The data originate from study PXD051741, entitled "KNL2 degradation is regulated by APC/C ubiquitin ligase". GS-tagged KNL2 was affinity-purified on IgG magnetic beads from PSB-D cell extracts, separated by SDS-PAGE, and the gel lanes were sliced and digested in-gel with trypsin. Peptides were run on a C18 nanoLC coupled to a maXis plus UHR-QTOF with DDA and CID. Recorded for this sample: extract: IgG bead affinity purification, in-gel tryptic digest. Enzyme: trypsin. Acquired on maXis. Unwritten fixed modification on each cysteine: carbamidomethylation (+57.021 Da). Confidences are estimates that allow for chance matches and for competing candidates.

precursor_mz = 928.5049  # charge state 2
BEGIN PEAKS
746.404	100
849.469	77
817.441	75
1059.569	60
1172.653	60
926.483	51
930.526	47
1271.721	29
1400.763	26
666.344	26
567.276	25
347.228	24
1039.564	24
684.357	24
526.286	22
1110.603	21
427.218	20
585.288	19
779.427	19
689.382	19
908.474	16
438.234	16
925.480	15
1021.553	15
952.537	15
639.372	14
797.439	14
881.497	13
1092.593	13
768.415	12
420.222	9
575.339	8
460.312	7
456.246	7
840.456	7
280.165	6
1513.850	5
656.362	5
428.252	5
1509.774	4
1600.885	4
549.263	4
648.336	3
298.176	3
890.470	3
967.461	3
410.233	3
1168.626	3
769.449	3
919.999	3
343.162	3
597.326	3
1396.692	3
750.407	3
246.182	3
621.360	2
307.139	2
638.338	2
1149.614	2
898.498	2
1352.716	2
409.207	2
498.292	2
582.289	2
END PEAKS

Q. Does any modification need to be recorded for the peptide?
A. Modifications to report: none.

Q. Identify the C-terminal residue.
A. K = lysine.

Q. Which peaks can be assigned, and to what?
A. 246.182 y2 +VK; 347.228 y3 +T; 460.312 y4 +I; 575.339 y5 +D; 689.382 y6 +N; 746.404 y7 +G; 817.441 y8 +A; 930.526 y9 +L; 1059.569 y10 +E; 1172.653 y11 +L; 1271.721 y12 +V; 1400.763 y13 +E; 1513.850 y14 +L; 1600.885 y15 +S; 849.469 y16²⁺ +P; 343.162 b4; 456.246 b5 +L; 585.288 b6 +E; 684.357 b7 +V; 797.439 b8 +L; 926.483 b9 +E; 1039.564 b10 +L; 1110.603 b11 +A; 1396.692 b14 +GND; 1509.774 b15 +I; 438.234 b5-H2O; 567.276 b6-H2O; 666.344 b7-H2O; 779.427 b8-H2O; 908.474 b9-H2O; 1021.553 b10-H2O; 1092.593 b11-H2O; 1149.614 b12-H2O; 428.252 a5; 656.362 a7; 769.449 a8; 919.999 p-NH3²⁺; 280.165 int. PSL-H2O; 298.176 int. PSL; 427.218 int. PSLE; 526.286 int. PSLEV; 639.372 int. PSLEVL

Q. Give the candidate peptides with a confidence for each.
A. SAPSLEVLELAGNDITVK
Certainty: high
Other contenders: nothing close

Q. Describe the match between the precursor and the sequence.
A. theoretical_mz=928.5042; error=+0.7 ppm.

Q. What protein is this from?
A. RAN GTPase-activating protein 1 (RANGAP1, Q9LE82), residues 376 to 393; the same sequence is also encoded elsewhere (other genes: 1).

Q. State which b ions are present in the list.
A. b4, b5, b6, b7, b8, b9, b10, b11, b14 and b15.

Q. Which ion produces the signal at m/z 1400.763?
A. Peak at m/z 1400.763, assigned y13: the last 13 residues (EVLELAGNDITVK), charge 1+.